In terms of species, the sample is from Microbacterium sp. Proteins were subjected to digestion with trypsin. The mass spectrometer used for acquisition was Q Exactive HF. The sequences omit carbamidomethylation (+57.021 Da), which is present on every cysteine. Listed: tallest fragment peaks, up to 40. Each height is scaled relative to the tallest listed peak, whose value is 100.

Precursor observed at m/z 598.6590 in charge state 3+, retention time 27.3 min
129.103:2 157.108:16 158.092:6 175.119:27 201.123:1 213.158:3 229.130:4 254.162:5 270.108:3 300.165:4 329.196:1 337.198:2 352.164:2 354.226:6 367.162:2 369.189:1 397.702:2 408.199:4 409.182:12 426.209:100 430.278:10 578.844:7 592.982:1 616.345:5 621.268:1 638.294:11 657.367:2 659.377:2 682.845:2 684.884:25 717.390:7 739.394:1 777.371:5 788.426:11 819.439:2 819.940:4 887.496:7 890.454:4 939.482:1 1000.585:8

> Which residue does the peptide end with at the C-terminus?
R = arginine.

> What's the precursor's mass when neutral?
1792.955 Da. Working: subtract the proton mass 1.00728 from the m/z, then multiply by 3.

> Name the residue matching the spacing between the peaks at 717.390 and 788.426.
Observed 71.036, residue mass 71.037, matched to alanine (A).

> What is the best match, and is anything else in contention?
  RPGDPDRIVATGELAAR	0.99

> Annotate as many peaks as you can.
426.209: b4 | 175.119: y1 | 684.884: y13++ | 157.108: y1-H2O | 409.182: b4-NH3 | 638.294: b6 | 788.426: y8 | 430.278: y4 | 1000.585: y10 | 887.496: y9 | 717.390: y7 | 578.844: y11++ | 158.092: y1-NH3 | 777.371: b7-NH3 | 616.345: y6 | 254.162: b2 | 408.199: b4-H2O | 890.454: b8-NH3 | 229.130: y2-NH3 | 819.940: y16++ 13C | 300.165: y3-NH3 | 213.158: internal-IV | 270.108: internal-PGD | 819.439: y16++ | 367.162: internal-PGDP | 682.845: b13++ | 397.702: b7++ | 592.982: parent-NH3+++ | 739.394: b14++ | 621.268: b6-NH3 | 369.189: internal-PDR

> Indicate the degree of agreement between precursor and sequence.
Compared with the calculated m/z (598.6587), the error amounts to +0.4 ppm.

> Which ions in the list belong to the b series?
b2, b4, b6, b7, b13 and b14.

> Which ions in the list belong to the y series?
y1, y4, y6, y7, y8, y9, y10, y11, y13 and y16.

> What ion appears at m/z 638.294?
That peak, m/z 638.294, is b6: the first 6 residues (RPGDPD), charge 1+.